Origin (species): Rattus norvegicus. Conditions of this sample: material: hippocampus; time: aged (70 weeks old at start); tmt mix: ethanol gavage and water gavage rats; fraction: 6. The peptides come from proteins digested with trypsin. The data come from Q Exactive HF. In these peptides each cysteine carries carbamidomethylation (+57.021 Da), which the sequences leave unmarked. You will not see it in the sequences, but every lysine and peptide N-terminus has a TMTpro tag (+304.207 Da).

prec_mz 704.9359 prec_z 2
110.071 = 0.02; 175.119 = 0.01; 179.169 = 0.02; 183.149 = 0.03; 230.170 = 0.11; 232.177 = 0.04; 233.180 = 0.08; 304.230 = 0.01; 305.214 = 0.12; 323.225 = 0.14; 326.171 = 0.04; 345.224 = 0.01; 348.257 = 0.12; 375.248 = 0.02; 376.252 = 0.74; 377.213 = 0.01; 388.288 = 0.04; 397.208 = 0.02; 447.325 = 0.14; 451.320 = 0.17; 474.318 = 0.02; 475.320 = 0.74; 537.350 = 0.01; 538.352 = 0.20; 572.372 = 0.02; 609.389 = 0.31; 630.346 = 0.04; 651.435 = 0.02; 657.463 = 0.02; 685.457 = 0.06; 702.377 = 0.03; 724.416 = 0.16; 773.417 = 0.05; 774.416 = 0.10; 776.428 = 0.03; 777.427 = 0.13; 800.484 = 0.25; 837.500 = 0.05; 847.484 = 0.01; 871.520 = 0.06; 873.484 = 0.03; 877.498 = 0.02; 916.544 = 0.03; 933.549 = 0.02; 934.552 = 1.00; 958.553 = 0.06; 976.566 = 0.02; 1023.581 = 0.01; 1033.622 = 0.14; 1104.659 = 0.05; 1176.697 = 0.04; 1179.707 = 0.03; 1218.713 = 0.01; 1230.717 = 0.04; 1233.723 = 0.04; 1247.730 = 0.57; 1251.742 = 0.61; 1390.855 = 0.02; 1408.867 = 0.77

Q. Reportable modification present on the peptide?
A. Yes. What should be reported: deamidation on N5.

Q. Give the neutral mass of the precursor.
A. 1407.857 Da, obtained as 2 × (m/z − 1.00728).

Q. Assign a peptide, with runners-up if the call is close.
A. AVPLN[Deamidated]ASK [99%]

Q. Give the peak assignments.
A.
mz,ion
451.320,y1
538.352,y2
609.389,y3
724.416,y4
837.500,y5
934.552,y6
1033.622,y7
376.252,b1
475.320,b2
572.372,b3
685.457,b4
800.484,b5
871.520,b6
958.553,b7
916.544,y6-H2O
348.257,a1
447.325,a2
657.463,a4
1408.867,precursor
326.171,internal-PLN[Deamidated]
397.208,internal-PLN[Deamidated]A
305.214,tag ion